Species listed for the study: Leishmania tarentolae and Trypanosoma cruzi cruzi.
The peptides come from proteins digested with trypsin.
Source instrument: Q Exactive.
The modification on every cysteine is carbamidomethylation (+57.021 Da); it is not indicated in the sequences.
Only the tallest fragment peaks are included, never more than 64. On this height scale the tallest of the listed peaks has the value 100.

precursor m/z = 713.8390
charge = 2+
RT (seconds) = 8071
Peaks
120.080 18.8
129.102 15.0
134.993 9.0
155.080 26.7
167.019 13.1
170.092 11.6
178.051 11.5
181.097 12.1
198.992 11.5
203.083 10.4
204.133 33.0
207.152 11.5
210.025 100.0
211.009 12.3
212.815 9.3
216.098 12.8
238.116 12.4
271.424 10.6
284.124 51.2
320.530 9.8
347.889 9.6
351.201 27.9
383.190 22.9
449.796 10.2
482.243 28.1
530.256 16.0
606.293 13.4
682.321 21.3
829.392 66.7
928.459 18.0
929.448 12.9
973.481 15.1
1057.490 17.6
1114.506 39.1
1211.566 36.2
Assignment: GGTPGEVFAEMFGK
Assignment confidence: 99%
PTMs: none
Calculated mass: 1425.6599 Da
Precursor error: +2.5 ppm
Assignments: 120.080 F immonium, 129.102 y1-H2O, 155.080 PG internal, 204.133 y2, 216.098 b3, 284.124 PGE internal, 351.201 y3, 383.190 PGEV internal, 482.243 y4, 530.256 PGEVF internal, 606.293 y11²⁺, 682.321 y6, 829.392 y7, 928.459 y8, 1057.490 y9, 1114.506 y10, 1211.566 y11